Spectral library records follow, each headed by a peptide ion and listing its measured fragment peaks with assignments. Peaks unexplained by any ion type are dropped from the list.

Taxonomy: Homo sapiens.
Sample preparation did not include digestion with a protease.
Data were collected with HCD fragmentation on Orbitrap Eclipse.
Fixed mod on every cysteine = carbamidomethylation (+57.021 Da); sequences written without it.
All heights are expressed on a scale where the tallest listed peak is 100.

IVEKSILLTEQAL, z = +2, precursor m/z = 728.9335
132.102	36	y1
185.166	69	a2
200.104	14	int QA
203.103	11	int TE-CO
203.141	41	y2
213.162	47	b2
227.178	10	int IL
231.100	40	int TE
240.099	28	int EQ-H2O
258.110	20	int EQ
313.191	30	y3-H2O
331.201	25	y3
342.206	15	b3
359.161	46	int TEQ
430.198	26	int TEQA
442.310	12	a4
470.305	10	b4
490.318	17	b9-H2O(2+)
499.320	17	b9(2+)
539.326	14	b5-H2O
543.288	13	y5-H2O
554.841	25	b10-H2O(2+)
557.336	23	b5
561.297	16	y5
563.849	14	b10(2+)
652.412	27	b6-H2O
654.399	12	b12-H2O(2+)
663.401	30	b12(2+)
663.894	16	y12-NH3(2+)
670.419	35	b6
674.382	12	y6
783.507	72	b7
878.568	15	b8-H2O
896.590	100	b8
979.631	28	b9-H2O
980.615	10	b9-NH3
997.635	46	b9
1108.667	17	b10-H2O
1126.687	31	b10
1244.716	18	y11
1254.717	19	b11
Est. probability: 99%

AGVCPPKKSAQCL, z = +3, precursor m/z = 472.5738
129.064	20	b2
133.041	78	immonium C(cam)
228.133	51	b3
292.131	36	y2
317.129	19	int GVC
411.224	22	b8-NH3(2+)
466.246	26	y8(2+)
514.782	67	y9(2+)
586.293	21	y10-NH3(2+)
594.798	61	y10(2+)
644.328	18	y11(2+)
672.840	100	y12(2+)
706.353	13	y6
931.504	32	y8
1028.553	81	y9
Est. probability: 99%